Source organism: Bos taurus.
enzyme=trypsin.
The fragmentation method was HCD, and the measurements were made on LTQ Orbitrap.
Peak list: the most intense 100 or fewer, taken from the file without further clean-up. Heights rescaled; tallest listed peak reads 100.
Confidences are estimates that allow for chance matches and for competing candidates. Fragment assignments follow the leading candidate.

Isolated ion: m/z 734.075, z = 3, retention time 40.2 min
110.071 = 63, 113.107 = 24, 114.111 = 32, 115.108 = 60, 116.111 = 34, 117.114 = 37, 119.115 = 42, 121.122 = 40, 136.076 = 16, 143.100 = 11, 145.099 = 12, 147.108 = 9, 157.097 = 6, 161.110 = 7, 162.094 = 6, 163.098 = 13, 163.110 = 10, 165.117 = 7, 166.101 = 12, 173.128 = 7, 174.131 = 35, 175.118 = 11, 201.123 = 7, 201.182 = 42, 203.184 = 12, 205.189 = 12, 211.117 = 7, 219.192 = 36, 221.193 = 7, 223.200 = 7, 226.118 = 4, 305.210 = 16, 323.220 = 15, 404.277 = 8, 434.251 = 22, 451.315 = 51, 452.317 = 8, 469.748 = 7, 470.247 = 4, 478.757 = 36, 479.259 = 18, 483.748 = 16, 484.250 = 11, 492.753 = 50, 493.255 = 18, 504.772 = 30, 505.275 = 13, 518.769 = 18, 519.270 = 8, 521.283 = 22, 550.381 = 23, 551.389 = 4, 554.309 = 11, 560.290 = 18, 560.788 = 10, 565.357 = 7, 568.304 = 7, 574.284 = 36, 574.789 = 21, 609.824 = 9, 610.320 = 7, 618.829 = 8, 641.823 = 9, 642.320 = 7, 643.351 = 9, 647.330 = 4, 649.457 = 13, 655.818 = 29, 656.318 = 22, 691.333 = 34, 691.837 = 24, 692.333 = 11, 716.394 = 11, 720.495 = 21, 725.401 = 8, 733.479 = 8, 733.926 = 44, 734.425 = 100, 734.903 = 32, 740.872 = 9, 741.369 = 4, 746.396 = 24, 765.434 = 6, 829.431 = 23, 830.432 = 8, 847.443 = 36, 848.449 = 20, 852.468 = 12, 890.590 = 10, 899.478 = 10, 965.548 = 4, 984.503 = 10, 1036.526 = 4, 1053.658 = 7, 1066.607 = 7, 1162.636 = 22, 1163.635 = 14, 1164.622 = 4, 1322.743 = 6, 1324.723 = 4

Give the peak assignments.
110.071 Imm-H; 113.107 reporter ion; 114.111 reporter ion; 115.108 reporter ion; 116.111 reporter ion; 117.114 reporter ion; 119.115 reporter ion; 121.122 reporter ion; 136.076 Imm-Y; 226.118 internal-PQ; 305.210 tag ion; 434.251 b1; 451.315 y1; 452.317 y1+i; 483.748 b6-H2O^2; 484.250 b6-H2O^2+i; 492.753 b6^2; 493.255 b6^2+i; 521.283 b2; 550.381 y2; 551.389 y2+i; 574.284 b7^2; 574.789 b7^2+i; 649.457 y3; 655.818 b8^2; 656.318 b8^2+i; 691.333 b9^2; 691.837 b9^2+i; 692.333 b9^2+2i; 720.495 y4; 740.872 b10^2; 741.369 b10^2+i; 746.396 b4; 829.431 b5-H2O; 830.432 b5-H2O+i; 847.443 b5; 848.449 b5+i; 890.590 y6; 984.503 b6; 1053.658 y7

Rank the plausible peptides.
{"[iTRAQ8plex]-ESPQTHYYAVAVVK[iTRAQ8plex]": "99%"}
Apparently also in the isolation window: [iTRAQ8plex]-VTYSSGHVTLSAENK[iTRAQ8plex] (3+, m/z 734.41): 565.357 y2; 765.434 y4; 852.468 y5; 899.478 b6; 965.548 y6; 1036.526 b7; 1066.607 y7